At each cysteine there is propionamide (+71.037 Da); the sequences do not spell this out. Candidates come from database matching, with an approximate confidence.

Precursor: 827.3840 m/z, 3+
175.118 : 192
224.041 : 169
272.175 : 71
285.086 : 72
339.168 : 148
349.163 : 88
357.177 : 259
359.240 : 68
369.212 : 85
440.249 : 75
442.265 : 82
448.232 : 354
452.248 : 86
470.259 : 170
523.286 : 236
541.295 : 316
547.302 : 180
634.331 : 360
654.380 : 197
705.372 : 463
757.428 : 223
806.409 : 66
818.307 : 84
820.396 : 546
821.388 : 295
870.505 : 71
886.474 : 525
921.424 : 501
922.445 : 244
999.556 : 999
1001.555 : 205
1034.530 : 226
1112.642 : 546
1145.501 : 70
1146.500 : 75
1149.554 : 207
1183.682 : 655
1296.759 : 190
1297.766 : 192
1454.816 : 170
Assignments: 175.118 y_1 +R; 349.163 y_2 +C; 448.232 y_3 +V; 547.302 y_4 +V; 634.331 y_5 +S; 705.372 y_6 +A; 820.396 y_7 +D; 1034.530 y_9 +LT; 1149.554 y_10 +D; 1145.501 b_10; 1146.500 b_10 isotope
Peptide: GQWGTVCDNLWDLTDASVVCR, probability 99%
Chemical formula: C106H162N30O35S2; Calculated monoisotopic mass: 2479.1260 Da; Bonds covered: 10 of 20; From protein: Galectin-3-binding protein (LGALS3BP, Q08380); Taxon: Homo sapiens; Neutral mass: 2479.130 Da

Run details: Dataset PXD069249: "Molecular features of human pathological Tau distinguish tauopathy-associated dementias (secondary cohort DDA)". Sample source (organism): Homo sapiens. Recorded for this sample: material: brain tissue, Brodmann area 39; extract: sarkosyl-insoluble fraction; clinical group: Pick's disease. The protein sample was treated with trypsin for digestion. Instrument = Q Exactive HF; fragmentation = HCD.